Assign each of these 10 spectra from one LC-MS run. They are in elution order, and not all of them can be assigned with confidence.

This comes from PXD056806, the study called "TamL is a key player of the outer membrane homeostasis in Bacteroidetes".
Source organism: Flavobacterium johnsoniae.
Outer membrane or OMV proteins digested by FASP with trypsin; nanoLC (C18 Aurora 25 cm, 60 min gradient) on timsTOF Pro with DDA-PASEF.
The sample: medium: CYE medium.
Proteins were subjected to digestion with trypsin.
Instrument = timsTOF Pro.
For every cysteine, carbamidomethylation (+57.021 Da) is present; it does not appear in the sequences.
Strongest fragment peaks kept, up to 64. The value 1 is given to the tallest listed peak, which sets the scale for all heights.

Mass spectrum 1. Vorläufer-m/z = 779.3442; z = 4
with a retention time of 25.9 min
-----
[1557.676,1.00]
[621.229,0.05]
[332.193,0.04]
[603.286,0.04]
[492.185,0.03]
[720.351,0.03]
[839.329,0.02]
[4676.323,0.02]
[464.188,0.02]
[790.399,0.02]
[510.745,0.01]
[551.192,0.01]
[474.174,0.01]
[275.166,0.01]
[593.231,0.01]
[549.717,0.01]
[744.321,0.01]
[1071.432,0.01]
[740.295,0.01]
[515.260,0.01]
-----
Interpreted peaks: none
Potential peptides: not identified

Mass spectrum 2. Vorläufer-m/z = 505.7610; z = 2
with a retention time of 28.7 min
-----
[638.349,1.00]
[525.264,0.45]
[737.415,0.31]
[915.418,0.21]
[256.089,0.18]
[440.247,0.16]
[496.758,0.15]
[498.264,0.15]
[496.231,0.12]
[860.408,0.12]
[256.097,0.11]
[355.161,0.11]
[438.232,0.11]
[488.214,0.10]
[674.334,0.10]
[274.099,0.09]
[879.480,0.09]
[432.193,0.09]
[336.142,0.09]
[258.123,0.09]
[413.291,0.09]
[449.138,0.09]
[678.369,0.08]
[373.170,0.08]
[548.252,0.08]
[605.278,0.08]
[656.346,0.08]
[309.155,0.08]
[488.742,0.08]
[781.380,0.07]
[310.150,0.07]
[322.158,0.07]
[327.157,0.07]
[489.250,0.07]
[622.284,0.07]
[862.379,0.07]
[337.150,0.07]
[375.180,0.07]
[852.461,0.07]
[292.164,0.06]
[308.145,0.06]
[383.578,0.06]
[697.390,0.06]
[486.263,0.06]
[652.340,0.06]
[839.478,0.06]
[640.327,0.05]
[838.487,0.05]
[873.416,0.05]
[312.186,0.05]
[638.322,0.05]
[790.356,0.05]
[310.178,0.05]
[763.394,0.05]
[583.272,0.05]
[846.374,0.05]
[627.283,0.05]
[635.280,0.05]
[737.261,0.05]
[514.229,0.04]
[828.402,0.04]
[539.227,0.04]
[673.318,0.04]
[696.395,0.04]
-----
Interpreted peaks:
y2 +YK	310.178
y3 +Q	438.232
y4 +S	525.264
y5 +I	638.349
y6 +V	737.415
b3 +N[Deamidated]GT	274.099
b4 +V	373.170
y2-H2O	292.164
b3-H2O	256.089
b4-H2O	355.161
precursor-H2O(2+)	496.758
Potential peptides:
1. N[Deamidated]GTVISQYK, probability 98%
Error: -0.6 ppm
Species: Flavobacterium johnsoniae

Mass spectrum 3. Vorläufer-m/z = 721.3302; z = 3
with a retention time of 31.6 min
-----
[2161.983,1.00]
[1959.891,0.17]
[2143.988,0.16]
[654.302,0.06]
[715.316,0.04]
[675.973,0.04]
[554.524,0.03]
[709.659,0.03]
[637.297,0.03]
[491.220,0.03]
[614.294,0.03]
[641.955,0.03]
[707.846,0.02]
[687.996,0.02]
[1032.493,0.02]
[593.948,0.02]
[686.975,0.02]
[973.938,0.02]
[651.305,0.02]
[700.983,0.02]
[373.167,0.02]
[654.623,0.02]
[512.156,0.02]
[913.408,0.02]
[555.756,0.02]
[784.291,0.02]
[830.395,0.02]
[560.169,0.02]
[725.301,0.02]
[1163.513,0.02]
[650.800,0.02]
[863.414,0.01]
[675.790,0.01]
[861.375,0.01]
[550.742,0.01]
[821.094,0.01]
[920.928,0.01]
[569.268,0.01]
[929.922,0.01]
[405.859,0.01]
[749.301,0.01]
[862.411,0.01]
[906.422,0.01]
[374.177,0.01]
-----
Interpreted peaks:
y4	614.294
y6 +FT	862.411
y16	1959.891
b7	749.301
b11	1163.513
b12(2+) +H	650.800
b16(2+)	929.922
y8-NH3(2+)	555.756
b4-H2O	373.167
b16-H2O(2+)	920.928
precursor-H2O(3+)	715.316
precursor	2161.983
b12(2+) iso1	651.305
Potential peptides:
1. TTTSNEDKASQHFTYFQ[Deamidated]R, probability 75%

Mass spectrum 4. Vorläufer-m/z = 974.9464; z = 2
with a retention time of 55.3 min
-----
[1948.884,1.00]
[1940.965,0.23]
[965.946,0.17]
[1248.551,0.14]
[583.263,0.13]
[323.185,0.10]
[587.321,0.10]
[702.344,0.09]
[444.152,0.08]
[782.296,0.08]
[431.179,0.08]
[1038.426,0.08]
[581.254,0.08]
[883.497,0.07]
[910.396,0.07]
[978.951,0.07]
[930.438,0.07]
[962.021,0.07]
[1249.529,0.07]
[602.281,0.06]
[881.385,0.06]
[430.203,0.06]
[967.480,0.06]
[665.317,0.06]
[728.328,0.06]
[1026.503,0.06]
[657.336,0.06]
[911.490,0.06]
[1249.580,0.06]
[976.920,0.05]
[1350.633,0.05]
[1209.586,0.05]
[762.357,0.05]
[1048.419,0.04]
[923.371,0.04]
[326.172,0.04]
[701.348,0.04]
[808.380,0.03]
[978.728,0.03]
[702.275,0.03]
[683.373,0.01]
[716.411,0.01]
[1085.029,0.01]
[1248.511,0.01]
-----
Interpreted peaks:
y8	923.371
y9 +D	1038.426
y11 +PL	1248.551
b7	701.348
b9 +PL	911.490
b10 +D	1026.503
b6-NH3	583.263
precursor-H2O(2+)	965.946
precursor	1948.884
Potential peptides:
1. VTADVNTPLDDNDN[Deamidated]AAFR, probability 30%
2. VTADVNTPLDDN[Deamidated]DNAAFR, probability 25%
These differ only in where the modification sits.

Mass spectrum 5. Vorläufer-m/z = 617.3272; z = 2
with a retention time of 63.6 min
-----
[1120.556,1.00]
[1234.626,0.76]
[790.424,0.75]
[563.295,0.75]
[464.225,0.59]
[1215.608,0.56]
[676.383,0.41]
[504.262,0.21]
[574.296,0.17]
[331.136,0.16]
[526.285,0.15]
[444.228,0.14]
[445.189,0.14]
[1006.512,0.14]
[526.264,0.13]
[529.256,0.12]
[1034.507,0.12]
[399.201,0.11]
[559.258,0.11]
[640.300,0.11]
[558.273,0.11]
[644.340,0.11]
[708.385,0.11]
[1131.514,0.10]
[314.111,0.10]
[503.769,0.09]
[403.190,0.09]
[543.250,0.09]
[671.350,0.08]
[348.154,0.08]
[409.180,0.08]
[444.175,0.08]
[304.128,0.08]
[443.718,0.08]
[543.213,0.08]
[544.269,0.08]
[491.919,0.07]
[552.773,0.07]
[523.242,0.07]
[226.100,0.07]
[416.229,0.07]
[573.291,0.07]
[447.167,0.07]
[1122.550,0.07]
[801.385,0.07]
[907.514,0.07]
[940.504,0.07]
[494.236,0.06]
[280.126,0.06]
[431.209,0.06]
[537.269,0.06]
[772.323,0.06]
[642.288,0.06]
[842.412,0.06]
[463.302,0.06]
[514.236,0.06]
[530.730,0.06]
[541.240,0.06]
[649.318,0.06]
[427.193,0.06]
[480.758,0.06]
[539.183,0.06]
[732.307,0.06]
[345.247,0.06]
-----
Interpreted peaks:
y4	464.225
y5 +V	563.295
y6 +L	676.383
y7 +N	790.424
y9 +S[Dehydrated]F	1006.512
y9(2+)	503.769
y10 +N	1120.556
b4	444.228
b5 +N	558.273
b6 +L	671.350
b3-NH3	280.126
b4-NH3	427.193
b5-NH3	541.240
a4	416.229
Potential peptides:
1. INS[Dehydrated]FNLVTGMR, probability 90%
Error: +5.1 ppm

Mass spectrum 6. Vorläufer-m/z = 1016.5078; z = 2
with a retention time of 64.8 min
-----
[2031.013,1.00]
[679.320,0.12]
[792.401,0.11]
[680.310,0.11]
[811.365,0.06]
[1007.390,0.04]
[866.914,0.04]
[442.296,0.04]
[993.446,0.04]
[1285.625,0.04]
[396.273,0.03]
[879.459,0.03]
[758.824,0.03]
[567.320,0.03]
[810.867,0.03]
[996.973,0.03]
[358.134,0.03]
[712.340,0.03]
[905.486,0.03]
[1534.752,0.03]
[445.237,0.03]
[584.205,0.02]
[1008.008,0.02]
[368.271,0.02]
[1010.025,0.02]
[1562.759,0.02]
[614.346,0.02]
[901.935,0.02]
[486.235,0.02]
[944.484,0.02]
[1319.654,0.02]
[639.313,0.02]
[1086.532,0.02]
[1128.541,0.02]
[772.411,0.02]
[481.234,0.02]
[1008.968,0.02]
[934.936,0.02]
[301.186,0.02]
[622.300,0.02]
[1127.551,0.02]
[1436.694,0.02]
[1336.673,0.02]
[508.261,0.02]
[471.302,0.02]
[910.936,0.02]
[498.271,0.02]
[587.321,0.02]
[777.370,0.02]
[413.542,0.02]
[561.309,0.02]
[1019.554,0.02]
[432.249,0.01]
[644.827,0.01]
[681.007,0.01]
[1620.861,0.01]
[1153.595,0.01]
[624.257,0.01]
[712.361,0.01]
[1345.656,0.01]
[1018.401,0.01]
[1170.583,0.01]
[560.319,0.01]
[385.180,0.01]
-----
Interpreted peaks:
y4	508.261
y5 +N	622.300
y6 +G	679.320
y7 +I	792.401
y8 +I	905.486
y16(2+)	866.914
b11	1127.551
y17-NH3(2+)	901.935
b6-H2O	567.320
b13-NH3	1336.673
precursor-NH3(2+)	1008.008
Potential peptides:
1. LVSLGN[Deamidated]GQNENIIGNTMTR, probability 50%
2. LVSLGNGQNEN[Deamidated]IIGNTMTR, probability 15%
3. LVSLGNGQN[Deamidated]ENIIGNTMTR, probability 10%
4. LVSLGNGQ[Deamidated]NENIIGNTMTR, probability 5%
These differ only in where the modification sits.
Species: Flavobacterium johnsoniae

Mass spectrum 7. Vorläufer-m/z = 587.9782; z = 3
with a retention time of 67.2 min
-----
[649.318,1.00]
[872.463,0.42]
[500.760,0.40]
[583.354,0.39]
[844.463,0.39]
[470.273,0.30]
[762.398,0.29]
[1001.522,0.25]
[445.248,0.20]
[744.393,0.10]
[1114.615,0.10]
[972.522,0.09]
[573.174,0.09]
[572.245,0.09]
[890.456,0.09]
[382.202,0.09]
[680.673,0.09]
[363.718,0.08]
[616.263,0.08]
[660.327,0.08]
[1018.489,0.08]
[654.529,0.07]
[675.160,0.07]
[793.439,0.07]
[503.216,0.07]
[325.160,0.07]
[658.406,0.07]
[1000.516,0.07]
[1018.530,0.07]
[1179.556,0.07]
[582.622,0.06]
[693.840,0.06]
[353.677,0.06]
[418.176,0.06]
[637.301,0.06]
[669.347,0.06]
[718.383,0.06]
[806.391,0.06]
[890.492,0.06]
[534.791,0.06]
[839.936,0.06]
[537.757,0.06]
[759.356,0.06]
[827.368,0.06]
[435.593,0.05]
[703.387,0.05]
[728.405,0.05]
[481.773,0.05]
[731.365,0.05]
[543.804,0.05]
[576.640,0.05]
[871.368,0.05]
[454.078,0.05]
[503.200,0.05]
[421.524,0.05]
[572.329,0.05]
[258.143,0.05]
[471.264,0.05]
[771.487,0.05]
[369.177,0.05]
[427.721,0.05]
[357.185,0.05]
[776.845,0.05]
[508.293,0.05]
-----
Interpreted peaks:
y5	649.318
y5(2+)	325.160
y6 +L	762.398
y7 +Q	890.456
y10 +GS[Dehydrated]Y	1179.556
b3 +RAE	357.185
b4 +L	470.273
b5 +I	583.354
b8 +GS[Dehydrated]Y	872.463
b9 +Q	1000.516
b9(2+)	500.760
y2-H2O	258.143
y6-H2O	744.393
b8-H2O(2+)	427.721
a8	844.463
a9	972.522
Potential peptides:
1. RAELIGS[Dehydrated]YQLPFEEK, probability 40%

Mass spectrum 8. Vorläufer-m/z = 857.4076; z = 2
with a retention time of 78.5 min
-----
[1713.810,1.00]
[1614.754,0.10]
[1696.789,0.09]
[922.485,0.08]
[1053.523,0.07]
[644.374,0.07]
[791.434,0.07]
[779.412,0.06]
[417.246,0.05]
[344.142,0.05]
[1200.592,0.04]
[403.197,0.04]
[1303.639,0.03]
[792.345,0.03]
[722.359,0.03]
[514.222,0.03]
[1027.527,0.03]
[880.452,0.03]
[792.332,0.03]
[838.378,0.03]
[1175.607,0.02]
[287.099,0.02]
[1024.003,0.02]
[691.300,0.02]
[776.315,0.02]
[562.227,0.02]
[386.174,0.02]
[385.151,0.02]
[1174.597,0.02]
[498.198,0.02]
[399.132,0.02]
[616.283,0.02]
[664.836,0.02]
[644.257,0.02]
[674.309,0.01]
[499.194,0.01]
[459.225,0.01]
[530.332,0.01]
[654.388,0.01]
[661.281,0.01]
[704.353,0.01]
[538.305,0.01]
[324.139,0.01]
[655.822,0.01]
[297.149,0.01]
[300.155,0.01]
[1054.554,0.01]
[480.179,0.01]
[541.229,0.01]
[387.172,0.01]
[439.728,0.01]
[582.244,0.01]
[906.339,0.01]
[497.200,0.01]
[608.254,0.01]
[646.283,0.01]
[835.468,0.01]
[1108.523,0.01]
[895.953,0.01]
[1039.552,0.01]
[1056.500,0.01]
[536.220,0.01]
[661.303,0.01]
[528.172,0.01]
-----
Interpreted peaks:
y3 +IER	417.246
y4 +I	530.332
y5 +N	644.374
y6 +F	791.434
y7 +M	922.485
y8 +M	1053.523
y9 +F	1200.592
y10(2+) +Q	664.836
y13 +N[Deamidated]GN	1614.754
b4	386.174
b5 +Q	514.222
b6 +F	661.303
b7 +M	792.332
y10-H2O(2+)	655.822
b5-NH3	497.200
b6-NH3	644.257
b8-NH3	906.339
precursor	1713.810
internal N[Deamidated]GN	287.099
Potential peptides:
1. VN[Deamidated]GNQFMMFNIIER, probability 90%
2. VNGN[Deamidated]QFMMFNIIER, probability 10%
These differ only in where the modification sits.
Error: -0.5 ppm
Species: Flavobacterium johnsoniae

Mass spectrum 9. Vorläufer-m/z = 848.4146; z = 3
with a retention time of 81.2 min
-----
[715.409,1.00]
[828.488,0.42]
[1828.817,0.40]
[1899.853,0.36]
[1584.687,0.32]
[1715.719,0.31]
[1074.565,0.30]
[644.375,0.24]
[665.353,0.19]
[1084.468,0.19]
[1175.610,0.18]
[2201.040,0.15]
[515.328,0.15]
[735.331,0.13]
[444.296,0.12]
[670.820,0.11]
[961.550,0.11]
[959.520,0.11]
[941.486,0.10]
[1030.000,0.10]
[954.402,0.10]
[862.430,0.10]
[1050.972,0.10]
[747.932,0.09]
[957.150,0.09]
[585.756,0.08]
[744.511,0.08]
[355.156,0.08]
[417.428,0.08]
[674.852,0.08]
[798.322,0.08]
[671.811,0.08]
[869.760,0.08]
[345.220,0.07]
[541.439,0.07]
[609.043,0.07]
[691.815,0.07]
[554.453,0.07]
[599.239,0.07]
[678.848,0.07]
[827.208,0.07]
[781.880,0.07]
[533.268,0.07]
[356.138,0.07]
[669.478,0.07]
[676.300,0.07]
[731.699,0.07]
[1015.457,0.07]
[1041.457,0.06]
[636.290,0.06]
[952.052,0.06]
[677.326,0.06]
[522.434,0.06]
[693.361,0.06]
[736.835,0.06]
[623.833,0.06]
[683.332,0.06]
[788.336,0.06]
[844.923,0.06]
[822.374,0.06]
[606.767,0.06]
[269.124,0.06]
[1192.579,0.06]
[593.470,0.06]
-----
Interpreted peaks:
y3 +VAR	345.220
y4 +V	444.296
y5 +A	515.328
y6 +E	644.375
y7 +A	715.409
y8 +I	828.488
y9 +M	959.520
y10 +D	1074.565
y11 +T	1175.610
b9	1084.468
b11(2+) +GA	606.767
b14(2+) +GVT	735.331
b15 +D	1584.687
b16 +M	1715.719
b17 +I	1828.817
b18 +A	1899.853
y14-NH3(2+)	693.361
b20-H2O(2+)	1041.457
Potential peptides:
1. GEWLGCHMIGAGVTDMIAEAVVAR, probability 90%
Error: +3.5 ppm

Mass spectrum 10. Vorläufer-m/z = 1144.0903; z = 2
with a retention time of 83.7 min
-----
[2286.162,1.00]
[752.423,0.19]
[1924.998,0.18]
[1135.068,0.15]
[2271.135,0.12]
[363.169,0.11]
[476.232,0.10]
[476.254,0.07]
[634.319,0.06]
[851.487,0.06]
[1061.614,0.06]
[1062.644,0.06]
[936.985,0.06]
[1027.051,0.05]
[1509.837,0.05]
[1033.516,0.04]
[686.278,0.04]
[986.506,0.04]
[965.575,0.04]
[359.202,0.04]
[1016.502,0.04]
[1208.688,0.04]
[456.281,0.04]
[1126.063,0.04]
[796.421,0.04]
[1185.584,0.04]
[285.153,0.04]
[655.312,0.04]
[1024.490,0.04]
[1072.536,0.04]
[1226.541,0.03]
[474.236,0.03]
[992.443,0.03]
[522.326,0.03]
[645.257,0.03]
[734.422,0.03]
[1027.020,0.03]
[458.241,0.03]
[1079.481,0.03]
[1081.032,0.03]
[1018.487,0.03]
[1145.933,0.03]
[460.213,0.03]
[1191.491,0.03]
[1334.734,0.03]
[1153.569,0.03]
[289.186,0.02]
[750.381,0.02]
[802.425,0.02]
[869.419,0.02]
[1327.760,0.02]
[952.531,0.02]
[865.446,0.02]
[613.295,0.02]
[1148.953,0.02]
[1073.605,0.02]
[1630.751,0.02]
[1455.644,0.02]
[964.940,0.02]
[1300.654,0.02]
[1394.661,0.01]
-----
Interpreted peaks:
y4	522.326
y6 +TE	752.423
y7 +V	851.487
y9 +PL	1061.614
y10 +F	1208.688
y17	1924.998
y18(2+) +Q	1027.051
b3 +SFQ	363.169
b4 +L	476.254
b6 +GT	634.319
b10	1079.481
b11 +F	1226.541
y6-H2O	734.422
b4-H2O	458.241
precursor-H2O(2+)	1135.068
Potential peptides:
1. SFQLGTGSWDFPLVTEYVIK, probability 90%
Error: +3.9 ppm